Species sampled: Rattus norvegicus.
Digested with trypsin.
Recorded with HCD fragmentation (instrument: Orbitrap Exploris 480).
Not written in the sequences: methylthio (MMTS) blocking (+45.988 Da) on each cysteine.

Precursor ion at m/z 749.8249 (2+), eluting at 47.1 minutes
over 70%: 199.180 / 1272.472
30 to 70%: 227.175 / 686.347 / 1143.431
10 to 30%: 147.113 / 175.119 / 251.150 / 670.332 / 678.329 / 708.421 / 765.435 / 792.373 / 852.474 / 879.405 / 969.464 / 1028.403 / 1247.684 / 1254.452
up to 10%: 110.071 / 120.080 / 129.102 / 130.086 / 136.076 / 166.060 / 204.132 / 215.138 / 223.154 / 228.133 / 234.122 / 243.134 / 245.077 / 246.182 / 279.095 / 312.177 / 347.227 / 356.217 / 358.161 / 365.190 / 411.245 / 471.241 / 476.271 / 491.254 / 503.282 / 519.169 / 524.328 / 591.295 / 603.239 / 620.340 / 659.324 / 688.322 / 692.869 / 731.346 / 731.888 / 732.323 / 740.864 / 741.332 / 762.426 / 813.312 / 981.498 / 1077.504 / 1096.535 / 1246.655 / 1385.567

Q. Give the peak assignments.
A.
* 147.113 = y1
* 246.182 = y2
* 347.227 = y3
* 476.271 = y4
* 591.295 = y5
* 678.329 = y6
* 792.373 = y7
* 879.405 = y8
* 1028.403 = y9
* 1143.431 = y10
* 1272.472 = y11
* 1385.567 = y12
* 227.175 = b2
* 356.217 = b3
* 471.241 = b4
* 129.102 = y1-H2O
* 130.086 = y1-NH3
* 1254.452 = y11-H2O
* 199.180 = a2
* 215.138 = internal-IE-CO
* 243.134 = internal-IE
* 245.077 = internal-ED
* 358.161 = internal-IED

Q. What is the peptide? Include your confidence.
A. IIEDCSNSDETVK
Chance of being right: 99%